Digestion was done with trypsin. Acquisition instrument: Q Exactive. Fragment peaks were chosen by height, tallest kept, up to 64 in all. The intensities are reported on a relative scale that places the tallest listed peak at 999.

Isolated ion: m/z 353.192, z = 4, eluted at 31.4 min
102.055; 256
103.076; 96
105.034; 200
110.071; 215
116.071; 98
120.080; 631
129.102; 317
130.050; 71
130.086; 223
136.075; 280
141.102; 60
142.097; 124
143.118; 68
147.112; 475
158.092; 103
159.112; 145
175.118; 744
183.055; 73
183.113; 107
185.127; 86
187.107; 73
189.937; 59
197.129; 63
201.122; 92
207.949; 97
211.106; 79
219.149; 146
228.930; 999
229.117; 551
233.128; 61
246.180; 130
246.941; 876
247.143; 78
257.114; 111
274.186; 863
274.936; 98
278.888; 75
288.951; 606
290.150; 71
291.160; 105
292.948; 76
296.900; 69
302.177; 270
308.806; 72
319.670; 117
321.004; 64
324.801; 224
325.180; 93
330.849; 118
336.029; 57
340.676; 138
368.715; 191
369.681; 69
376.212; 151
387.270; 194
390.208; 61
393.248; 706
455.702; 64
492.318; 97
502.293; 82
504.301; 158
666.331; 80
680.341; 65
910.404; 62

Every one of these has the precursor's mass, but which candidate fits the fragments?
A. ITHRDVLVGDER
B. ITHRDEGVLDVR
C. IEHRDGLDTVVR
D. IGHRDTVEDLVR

Candidate D.

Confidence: 99%
Peak annotations: 102.055 (immonium E) | 110.071 (immonium H) | 143.118 (a2) | 158.092 (y1-17) | 175.118 (y1) | 274.186 (y2) | 290.150 (b5^2) | 340.676 (b6^2) | 387.270 (y3) | 390.208 (b7^2) | 502.293 (y4) | 680.341 (b6)